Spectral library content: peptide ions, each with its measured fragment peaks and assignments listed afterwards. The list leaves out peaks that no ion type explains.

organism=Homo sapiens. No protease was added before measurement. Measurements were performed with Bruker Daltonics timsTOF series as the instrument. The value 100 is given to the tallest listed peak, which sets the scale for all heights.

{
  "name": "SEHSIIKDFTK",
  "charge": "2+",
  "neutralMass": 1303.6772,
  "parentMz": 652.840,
  "x": [1304.67, 1088.60, 951.54, 864.52, 536.29, 554.25, 751.44, 441.17, 638.35, 535.80, 510.26, 1158.57, 600.82, 354.14, 609.32, 1089.59, 933.54, 1057.52, 476.27, 336.12, 526.25],
  "RelativeIntensity": [100, 24, 17, 9, 6, 6, 4, 4, 3, 3, 3, 3, 3, 3, 2, 2, 2, 2, 1, 1, 1],
  "ann": ["p", "y9", "y8", "y7", "y9-NH3(2+)", "b5", "y6", "b4", "y5", "y9-H2O(2+)", "y4", "b10", "y10-NH3(2+)", "b3", "y10(2+)", "y9 iso1", "y8-H2O", "b9", "y8(2+)", "b3-H2O", "a5"]
}
Match probability: 99%

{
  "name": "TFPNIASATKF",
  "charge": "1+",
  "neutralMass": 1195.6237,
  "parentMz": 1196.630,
  "x": [948.51, 1178.62, 553.30, 903.46, 802.40, 713.36, 1031.55, 573.30, 624.33, 885.45, 644.34, 396.22],
  "RelativeIntensity": [100, 47, 36, 26, 25, 24, 19, 19, 17, 13, 11, 11],
  "ann": ["y9", "p-H2O", "y5", "b9", "b8", "b7-H2O", "b10", "b5", "y6", "b9-H2O", "b6", "internal PNIA"]
}
Match probability: 98%

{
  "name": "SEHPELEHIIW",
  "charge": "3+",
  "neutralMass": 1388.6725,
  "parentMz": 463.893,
  "x": [959.42, 822.36, 1072.51, 931.42, 606.28, 719.36, 354.14, 941.41, 693.31, 675.31, 318.17, 720.38, 267.10, 580.24, 804.35, 355.14, 568.31, 697.36],
  "RelativeIntensity": [100, 35, 27, 10, 9, 6, 5, 3, 3, 3, 2, 2, 2, 2, 1, 1, 1, 1],
  "ann": ["b8", "b7", "b9", "a8", "internal PELEH", "internal PELEHI", "b3", "b8-H2O", "b6", "b6-H2O", "y2", "internal PELEHI iso1", "internal EH", "b5", "b7-H2O", "b3 iso1", "y4", "y5"]
}
Match probability: 99%

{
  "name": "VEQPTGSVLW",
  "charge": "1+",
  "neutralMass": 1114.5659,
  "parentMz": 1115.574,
  "x": [759.40, 798.40, 780.38, 911.47, 699.33, 887.46, 770.40, 1098.55, 442.23, 893.47, 612.29, 681.32, 357.18, 883.48, 741.39, 869.44, 343.16],
  "RelativeIntensity": [100, 95, 78, 58, 38, 30, 18, 17, 17, 15, 14, 12, 11, 10, 8, 7, 7],
  "ann": ["y7", "b8", "b8-H2O", "b9", "b7", "y8", "a8", "p-NH3", "internal PTGSV", "b9-H2O", "b6", "b7-H2O", "b3", "a9", "y7-H2O", "y8-H2O", "internal PTGS"]
}
Match probability: 99%